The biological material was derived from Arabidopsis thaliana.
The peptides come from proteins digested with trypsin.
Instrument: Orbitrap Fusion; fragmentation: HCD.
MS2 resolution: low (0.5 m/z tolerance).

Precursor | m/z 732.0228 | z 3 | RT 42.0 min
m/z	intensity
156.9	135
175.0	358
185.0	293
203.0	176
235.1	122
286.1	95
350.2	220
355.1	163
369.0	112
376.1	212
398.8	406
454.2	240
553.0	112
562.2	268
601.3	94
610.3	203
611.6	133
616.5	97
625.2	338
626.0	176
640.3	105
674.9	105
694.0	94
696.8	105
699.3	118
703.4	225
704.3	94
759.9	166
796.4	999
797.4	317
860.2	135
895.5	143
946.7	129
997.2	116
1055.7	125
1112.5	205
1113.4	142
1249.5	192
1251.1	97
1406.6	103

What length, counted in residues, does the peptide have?
Length: 22 residues.

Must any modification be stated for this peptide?
None to report.

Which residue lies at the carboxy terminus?
R, that is, arginine.

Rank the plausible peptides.
TTTTASLIGVHGSGDPHADNSR
Certainty: 99%
Competing matches: none in contention

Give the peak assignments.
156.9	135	none
175.0	358	y1
185.0	293	b2-H2O
203.0	176	b2
235.1	122	none
286.1	95	b3-H2O
350.2	220	y6++
355.1	163	none
369.0	112	none
376.1	212	y3
398.8	406	y7++
454.2	240	none
553.0	112	none
562.2	268	y5
601.3	94	none
610.3	203	none
611.6	133	none
616.5	97	none
625.2	338	y12++
626.0	176	none
640.3	105	none
674.9	105	y13++
694.0	94	none
696.8	105	none
699.3	118	y6
703.4	225	y14++
704.3	94	none
759.9	166	y15++
796.4	999	y7
797.4	317	y7 isotope
860.2	135	y17++
895.5	143	y18++
946.7	129	none
997.2	116	none
1055.7	125	none
1112.5	205	y11
1113.4	142	y11 isotope
1249.5	192	y12
1251.1	97	none
1406.6	103	none